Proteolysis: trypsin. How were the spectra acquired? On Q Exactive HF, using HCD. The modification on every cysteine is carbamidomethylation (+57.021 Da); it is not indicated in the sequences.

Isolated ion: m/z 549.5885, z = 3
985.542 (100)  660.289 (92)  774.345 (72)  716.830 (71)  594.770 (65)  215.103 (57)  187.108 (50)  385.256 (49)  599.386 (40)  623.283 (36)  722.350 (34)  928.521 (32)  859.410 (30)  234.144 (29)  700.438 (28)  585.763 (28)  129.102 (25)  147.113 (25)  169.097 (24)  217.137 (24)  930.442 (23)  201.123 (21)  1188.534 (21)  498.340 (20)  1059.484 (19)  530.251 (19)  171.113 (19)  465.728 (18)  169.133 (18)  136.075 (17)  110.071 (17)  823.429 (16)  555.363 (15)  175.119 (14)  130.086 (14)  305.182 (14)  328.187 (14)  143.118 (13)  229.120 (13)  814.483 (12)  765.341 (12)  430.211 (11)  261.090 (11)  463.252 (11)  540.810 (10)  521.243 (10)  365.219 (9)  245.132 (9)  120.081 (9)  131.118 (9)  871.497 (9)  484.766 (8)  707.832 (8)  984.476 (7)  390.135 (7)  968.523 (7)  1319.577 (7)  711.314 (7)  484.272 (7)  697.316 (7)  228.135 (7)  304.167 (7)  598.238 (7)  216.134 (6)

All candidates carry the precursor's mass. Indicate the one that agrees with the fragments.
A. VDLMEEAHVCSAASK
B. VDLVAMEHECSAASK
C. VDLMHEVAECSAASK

A

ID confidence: 0.99
Explained peaks:
110.071: imm(H)
129.102: y1-H2O
130.086: y1-NH3
147.113: y1
187.108: a2
201.123: internal DL-CO
215.103: b2
216.134: y2-H2O
217.137: internal LM-CO
229.120: internal DL
234.144: y2
245.132: internal LM
261.090: internal ME
305.182: y3
328.187: b3
390.135: internal MEE
430.211: y8^2
463.252: y5
465.728: y9^2
521.243: y10-H2O^2
530.251: y10^2
585.763: y11-H2O^2
594.770: y11^2
623.283: y6
660.289: y12^2
707.832: y13-H2O^2
716.830: y13^2
722.350: y7
765.341: y14-H2O^2
774.345: y14^2
859.410: y8
930.442: y9
1059.484: y10
1188.534: y11
1319.577: y12